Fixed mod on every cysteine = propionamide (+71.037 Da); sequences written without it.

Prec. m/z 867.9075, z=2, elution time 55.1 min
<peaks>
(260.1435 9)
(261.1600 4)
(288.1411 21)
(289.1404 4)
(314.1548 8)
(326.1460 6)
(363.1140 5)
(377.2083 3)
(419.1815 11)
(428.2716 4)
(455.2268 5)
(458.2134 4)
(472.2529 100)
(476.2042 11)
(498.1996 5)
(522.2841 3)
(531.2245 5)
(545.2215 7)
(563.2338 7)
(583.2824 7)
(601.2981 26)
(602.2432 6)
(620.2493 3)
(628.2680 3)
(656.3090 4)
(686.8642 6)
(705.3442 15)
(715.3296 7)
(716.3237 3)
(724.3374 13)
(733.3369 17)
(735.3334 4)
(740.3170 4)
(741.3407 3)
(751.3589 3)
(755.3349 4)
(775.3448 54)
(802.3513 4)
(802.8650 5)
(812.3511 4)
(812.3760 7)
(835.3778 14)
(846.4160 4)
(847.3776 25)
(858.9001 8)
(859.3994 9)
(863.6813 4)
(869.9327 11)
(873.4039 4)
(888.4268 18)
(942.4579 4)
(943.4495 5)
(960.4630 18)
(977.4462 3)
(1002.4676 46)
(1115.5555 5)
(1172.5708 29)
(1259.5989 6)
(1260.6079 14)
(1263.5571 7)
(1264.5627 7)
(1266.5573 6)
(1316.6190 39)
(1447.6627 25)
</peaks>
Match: LCMGSGLNLCEPNNK
Conf.: near certain
Chemical formula: C70H119N21O24S3 | Monoisotopic mass: 1733.7899 Da | Matched intensity: 81%
Labelled peaks:
<peaks>
(260.1435 9) = a2
(261.1600 4) = y2
(288.1411 21) = b2
(289.1404 4) = ?
(314.1548 8) = ?
(326.1460 6) = PNN internal
(363.1140 5) = CMG internal
(377.2083 3) = ?
(419.1815 11) = b3
(428.2716 4) = ?
(455.2268 5) = y4-NH3
(458.2134 4) = ?
(472.2529 100) = y4
(476.2042 11) = b4
(498.1996 5) = ?
(522.2841 3) = ?
(531.2245 5) = NLCE internal
(545.2215 7) = b5-H2O
(563.2338 7) = b5
(583.2824 7) = y5-H2O
(601.2981 26) = y5
(602.2432 6) = b6-H2O
(620.2493 3) = b6
(628.2680 3) = ?
(656.3090 4) = ?
(686.8642 6) = ?
(705.3442 15) = a7
(715.3296 7) = b7-H2O
(716.3237 3) = ?
(724.3374 13) = y13++
(733.3369 17) = b7
(735.3334 4) = ?
(740.3170 4) = ?
(741.3407 3) = ?
(751.3589 3) = ?
(755.3349 4) = ?
(775.3448 54) = y6
(802.3513 4) = y14-H2O++
(802.8650 5) = ?
(812.3511 4) = ?
(812.3760 7) = ?
(835.3778 14) = ?
(846.4160 4) = ?
(847.3776 25) = b8
(858.9001 8) = precursor-H2O++
(859.3994 9) = precursor-NH3++
(863.6813 4) = ?
(869.9327 11) = ?
(873.4039 4) = ?
(888.4268 18) = y7
(942.4579 4) = b9-H2O
(943.4495 5) = b9-NH3
(960.4630 18) = b9
(977.4462 3) = ?
(1002.4676 46) = y8
(1115.5555 5) = y9
(1172.5708 29) = y10
(1259.5989 6) = y11
(1260.6079 14) = ?
(1263.5571 7) = b11
(1264.5627 7) = b11 13C
(1266.5573 6) = ?
(1316.6190 39) = y12
(1447.6627 25) = y13
</peaks>

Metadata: Source species: Homo sapiens. Sample conditions: material: cerebral cortex; clinical group: Alzheimer disease; extract: sarkosyl-insoluble fraction. enzyme=trypsin. The mass spectrometer used for acquisition was timsTOF Pro.